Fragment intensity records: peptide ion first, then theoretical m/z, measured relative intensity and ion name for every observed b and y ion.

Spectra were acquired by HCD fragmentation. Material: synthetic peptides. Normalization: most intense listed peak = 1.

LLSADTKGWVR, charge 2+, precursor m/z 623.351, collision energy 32
175.119;0.41 [y1] 227.175;0.30 [b2] 274.187;0.04 [y2] 373.719;0.06 [y6(2+)] 431.233;0.16 [y7(2+)] 460.267;0.05 [y3] 466.751;0.11 [y8(2+)] 510.267;0.73 [y9(2+)]
517.288;0.24 [y4] 566.809;0.30 [y10(2+)] 645.383;0.15 [y5] 746.431;0.26 [y6] 861.458;0.48 [y7] 932.495;0.21 [y8] 1019.527;1.00 [y9] 1132.611;0.05 [y10]

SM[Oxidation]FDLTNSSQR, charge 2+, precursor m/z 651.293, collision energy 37
175.119;0.30 [y1] 235.075;1.00 [b2] 303.178;0.08 [y2] 382.143;0.08 [b3] 390.210;0.12 [y3] 477.242;0.24 [y4] 497.170;0.12 [b4] 534.259;0.01 [y9(2+)]
591.284;0.40 [y5] 692.332;0.86 [y6] 805.416;0.78 [y7] 920.443;0.62 [y8] 1067.512;0.93 [y9]

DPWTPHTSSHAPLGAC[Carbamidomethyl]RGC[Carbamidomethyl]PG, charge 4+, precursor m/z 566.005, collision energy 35
173.092;0.90 [y2] 213.087;0.25 [b2] 382.837;0.04 [b10(3+)] 399.166;0.15 [b3] 474.213;0.06 [y9(2+)] 500.214;0.12 [b4] 522.739;0.17 [y10(2+)] 546.245;0.06 [y5]
555.584;0.03 [y16(3+)] 558.258;0.05 [y11(2+)] 573.752;0.09 [b10(2+)] 609.270;0.06 [b11(2+)] 706.276;0.20 [y6] 764.343;0.06 [y15(2+)] 777.313;0.17 [y7] 832.873;0.03 [y16(2+)]
834.335;1.00 [y8] 881.399;0.09 [y17(2+)] 947.419;0.30 [y9] 1009.437;0.03 [b9] 1044.471;0.45 [y10] 1115.508;0.05 [y11]

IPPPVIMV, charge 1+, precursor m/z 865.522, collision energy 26
211.144;0.11 [b2] 308.197;0.07 [b3] 504.318;0.21 [b5] 558.332;0.03 [y5] 617.402;0.23 [b6] 655.385;1.00 [y6] 748.443;0.14 [b7] 752.438;0.77 [y7]

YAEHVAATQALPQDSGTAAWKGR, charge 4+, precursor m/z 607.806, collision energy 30
232.140;0.02 [y2] 235.108;0.01 [b2] 360.235;0.03 [y3] 422.203;0.03 [b8(2+)] 425.214;0.23 [y12(3+)] 462.909;0.02 [y13(3+)] 467.249;0.01 [y9(2+)] 486.233;0.12 [b9(2+)]
501.209;0.01 [b4] 521.751;0.08 [b10(2+)] 524.762;0.03 [y10(2+)] 529.274;0.01 [y15(3+)] 546.315;0.02 [y4] 588.791;0.06 [y11(2+)] 600.278;0.03 [b5] 617.352;0.02 [y5]
637.318;1.00 [y12(2+)] 671.315;0.03 [b6] 688.389;0.03 [y6] 693.860;0.06 [y13(2+)] 729.378;0.04 [y14(2+)] 742.352;0.06 [b7] 789.437;0.01 [y7] 843.400;0.03 [b8]
846.458;0.03 [y8] 879.450;0.01 [y17(2+)] 933.490;0.04 [y9] 971.458;0.04 [b9] 1042.495;0.15 [b10] 1048.517;0.07 [y10] 1155.579;0.02 [b11] 1176.576;0.02 [y11]